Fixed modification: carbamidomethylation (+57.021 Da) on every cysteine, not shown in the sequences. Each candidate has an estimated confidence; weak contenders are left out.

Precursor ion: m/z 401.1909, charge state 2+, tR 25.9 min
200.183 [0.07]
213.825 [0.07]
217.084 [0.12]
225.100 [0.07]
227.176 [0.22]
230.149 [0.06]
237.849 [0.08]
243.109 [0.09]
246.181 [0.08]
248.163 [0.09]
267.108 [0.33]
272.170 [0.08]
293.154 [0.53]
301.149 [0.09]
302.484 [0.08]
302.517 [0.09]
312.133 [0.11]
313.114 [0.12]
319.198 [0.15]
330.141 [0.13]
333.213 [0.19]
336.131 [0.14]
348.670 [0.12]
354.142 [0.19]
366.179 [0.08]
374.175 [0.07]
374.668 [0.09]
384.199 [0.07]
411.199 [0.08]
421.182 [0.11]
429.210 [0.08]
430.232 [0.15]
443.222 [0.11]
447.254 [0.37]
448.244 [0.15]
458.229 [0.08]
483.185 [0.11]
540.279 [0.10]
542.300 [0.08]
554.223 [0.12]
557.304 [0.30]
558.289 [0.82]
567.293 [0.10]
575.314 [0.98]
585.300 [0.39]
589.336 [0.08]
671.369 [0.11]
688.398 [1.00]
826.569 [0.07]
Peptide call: SEHEATK
Confidence in the match: 90%
Mods: none
Formula: C32H52N10O14
Calculated mass: 800.3664 Da
Precursor error: +1.0 ppm
Cleavages seen: 4 of 6
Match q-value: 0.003
Protein: Serotransferrin (TF, P02787)
Position in protein: 31-37
Precursor neutral mass: 800.367 Da
Cleavage: one end was not made by the enzyme
Peak identities: 217.08 -> b2; 230.15 -> y2-H2O; 248.16 -> y2; 293.15 -> y5++; 319.20 -> y3; 336.13 -> b3-H2O; 348.67 -> y6-H2O++; 354.14 -> b3; 430.23 -> y4-H2O; 448.24 -> y4; 483.19 -> b4; 554.22 -> b5; 567.29 -> y5-H2O; 585.30 -> y5

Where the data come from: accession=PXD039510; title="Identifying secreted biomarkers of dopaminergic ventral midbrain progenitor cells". The sample was prepared from Homo sapiens. Secreted proteins from human embryonic stem cell-derived caudal (dopaminergic) and rostral ventral midbrain progenitor cultures were compared by shotgun proteomics to find supernatant biomarkers for quality control of cell therapy products for Parkinson's disease. The two variants differ only by FGF8b addition at day 9 for the caudal condition; global supernatant and extracellular-vesicle enriched fractions were analysed. Sample conditions: method: label-free LC-MS/MS, Q Exactive HF-X. Proteins were digested with trypsin. The technique used to fragment the peptides was HCD.